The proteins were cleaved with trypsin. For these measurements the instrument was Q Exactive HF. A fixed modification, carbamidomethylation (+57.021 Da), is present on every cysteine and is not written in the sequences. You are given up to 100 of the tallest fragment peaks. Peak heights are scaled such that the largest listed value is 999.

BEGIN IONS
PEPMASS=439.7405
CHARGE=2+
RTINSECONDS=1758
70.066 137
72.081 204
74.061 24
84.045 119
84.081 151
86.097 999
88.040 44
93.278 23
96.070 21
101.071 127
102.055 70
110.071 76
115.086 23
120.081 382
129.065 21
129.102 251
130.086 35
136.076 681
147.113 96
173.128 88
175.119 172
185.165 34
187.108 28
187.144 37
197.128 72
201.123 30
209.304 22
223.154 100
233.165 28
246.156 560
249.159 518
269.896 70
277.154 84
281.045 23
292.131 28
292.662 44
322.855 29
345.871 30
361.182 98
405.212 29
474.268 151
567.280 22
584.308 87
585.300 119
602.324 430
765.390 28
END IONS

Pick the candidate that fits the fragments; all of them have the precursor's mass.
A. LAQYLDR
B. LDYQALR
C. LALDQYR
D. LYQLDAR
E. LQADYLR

D, i.e. LYQLDAR. The matched b and y ions number 2 for A, 2 for B, 2 for C, 8 for D and 2 for E.

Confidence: confident
What each peak is:
84.045,imm. Q-NH3
86.097,imm. L/I
88.040,imm. D
101.071,imm. Q
136.076,imm. Y
175.119,y1
246.156,y2
249.159,a2
277.154,b2
292.131,internal YQ
292.662,y5-H2O++
361.182,y3
405.212,b3
474.268,y4
584.308,y5-H2O
585.300,y5-NH3
602.324,y5
765.390,y6